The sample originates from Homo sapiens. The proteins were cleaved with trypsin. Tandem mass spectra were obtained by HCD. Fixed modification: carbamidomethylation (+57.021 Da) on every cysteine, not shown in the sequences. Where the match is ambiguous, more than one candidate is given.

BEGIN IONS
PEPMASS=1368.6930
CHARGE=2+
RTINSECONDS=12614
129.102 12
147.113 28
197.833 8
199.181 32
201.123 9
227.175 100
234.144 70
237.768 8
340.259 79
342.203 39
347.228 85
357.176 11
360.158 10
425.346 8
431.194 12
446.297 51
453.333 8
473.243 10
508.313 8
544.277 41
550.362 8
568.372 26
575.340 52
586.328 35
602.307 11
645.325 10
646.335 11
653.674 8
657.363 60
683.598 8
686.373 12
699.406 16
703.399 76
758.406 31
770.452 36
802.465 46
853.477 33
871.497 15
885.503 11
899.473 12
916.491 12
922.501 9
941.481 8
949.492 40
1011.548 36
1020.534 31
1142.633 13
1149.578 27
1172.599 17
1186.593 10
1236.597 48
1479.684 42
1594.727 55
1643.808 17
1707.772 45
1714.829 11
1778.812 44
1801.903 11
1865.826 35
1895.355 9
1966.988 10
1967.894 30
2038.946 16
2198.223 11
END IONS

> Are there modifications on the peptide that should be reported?
Yes, it carries oxidation on M18.

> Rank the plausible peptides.
ILLLDMATSALDNESEAM(ox)VQEVLSK
ID confidence: 99%

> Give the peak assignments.
147.113 is y1, 234.144 is y2, 347.228 is y3, 446.297 is y4, 575.340 is y5, 703.399 is y6, 802.465 is y7, 949.492 is y8, 1020.534 is y9, 1149.578 is y10, 1236.597 is y11, 1479.684 is y13, 1594.727 is y14, 227.175 is b2, 340.259 is b3, 568.372 is b5, 699.406 is b6, 770.452 is b7, 871.497 is b8, 1142.633 is b11, 129.102 is y1-H2O, 686.373 is y6-NH3, 885.503 is y8-CH4SO, 1643.808 is y15-CH4SO, 550.362 is b5-H2O, 853.477 is b8-H2O, 1011.548 is b10-H2O, 199.181 is a2, 201.123 is int. LS, 342.203 is int. LLD, 357.176 is int. VQE, 360.158 is int. LDM, 431.194 is int. LDMA, 473.243 is int. LLDM

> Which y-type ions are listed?
y1, y2, y3, y4, y5, y6, y7, y8, y9, y10, y11, y13 and y14.

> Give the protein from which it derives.
Bile salt export pump (ABCB11, O95342), residues 579 to 603.